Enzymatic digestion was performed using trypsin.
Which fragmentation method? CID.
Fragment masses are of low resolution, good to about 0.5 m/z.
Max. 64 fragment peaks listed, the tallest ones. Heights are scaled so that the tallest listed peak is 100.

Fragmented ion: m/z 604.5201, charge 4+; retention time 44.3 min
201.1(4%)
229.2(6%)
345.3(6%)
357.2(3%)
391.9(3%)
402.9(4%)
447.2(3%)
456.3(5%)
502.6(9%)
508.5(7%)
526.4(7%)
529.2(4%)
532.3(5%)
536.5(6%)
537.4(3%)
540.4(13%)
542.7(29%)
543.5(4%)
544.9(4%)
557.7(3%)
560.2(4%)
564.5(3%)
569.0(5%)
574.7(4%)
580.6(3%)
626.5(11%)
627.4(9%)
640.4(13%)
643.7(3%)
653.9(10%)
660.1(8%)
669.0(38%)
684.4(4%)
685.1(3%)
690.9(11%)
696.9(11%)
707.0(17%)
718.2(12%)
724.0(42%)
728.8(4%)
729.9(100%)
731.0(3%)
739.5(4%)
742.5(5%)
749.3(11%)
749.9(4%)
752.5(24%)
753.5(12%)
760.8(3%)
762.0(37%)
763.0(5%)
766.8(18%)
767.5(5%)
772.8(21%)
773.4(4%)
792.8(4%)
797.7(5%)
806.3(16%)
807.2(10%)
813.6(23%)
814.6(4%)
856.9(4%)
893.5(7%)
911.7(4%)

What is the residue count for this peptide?
It contains 20 residues.

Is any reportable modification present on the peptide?
Yes: carbamidomethylation on C13.

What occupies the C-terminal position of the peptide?
Arginine (R)

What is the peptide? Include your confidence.
  VEVEHNGQWGTVC(+57.02)DDGWDRR (0.99)

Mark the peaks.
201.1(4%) [a(2)]
229.2(6%) [b(2)]
345.3(6%) [n/a]
357.2(3%) [n/a]
391.9(3%) [n/a]
402.9(4%) [n/a]
447.2(3%) [n/a]
456.3(5%) [n/a]
502.6(9%) [n/a]
508.5(7%) [n/a]
526.4(7%) [n/a]
529.2(4%) [n/a]
532.3(5%) [n/a]
536.5(6%) [n/a]
537.4(3%) [n/a]
540.4(13%) [b(9)++ or y(8)++]
542.7(29%) [n/a]
543.5(4%) [n/a]
544.9(4%) [n/a]
557.7(3%) [n/a]
560.2(4%) [n/a]
564.5(3%) [n/a]
569.0(5%) [b(10)++]
574.7(4%) [n/a]
580.6(3%) [n/a]
626.5(11%) [n/a]
627.4(9%) [n/a]
640.4(13%) [y(10)++]
643.7(3%) [n/a]
653.9(10%) [y(16)+++]
660.1(8%) [n/a]
669.0(38%) [y(11)++ or b(12)++]
684.4(4%) [n/a]
685.1(3%) [n/a]
690.9(11%) [n/a]
696.9(11%) [y(17)+++]
707.0(17%) [n/a]
718.2(12%) [n/a]
724.0(42%) [n/a]
728.8(4%) [n/a]
729.9(100%) [y(18)+++]
731.0(3%) [n/a]
739.5(4%) [n/a]
742.5(5%) [n/a]
749.3(11%) [b(13)++]
749.9(4%) [n/a]
752.5(24%) [n/a]
753.5(12%) [n/a]
760.8(3%) [n/a]
762.0(37%) [y(12)++]
763.0(5%) [n/a]
766.8(18%) [n/a]
767.5(5%) [n/a]
772.8(21%) [y(19)+++]
773.4(4%) [n/a]
792.8(4%) [n/a]
797.7(5%) [n/a]
806.3(16%) [b(14)++]
807.2(10%) [n/a]
813.6(23%) [n/a]
814.6(4%) [n/a]
856.9(4%) [n/a]
893.5(7%) [b(8)]
911.7(4%) [n/a]

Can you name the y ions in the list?
y10, y12, y16, y17, y18 and y19.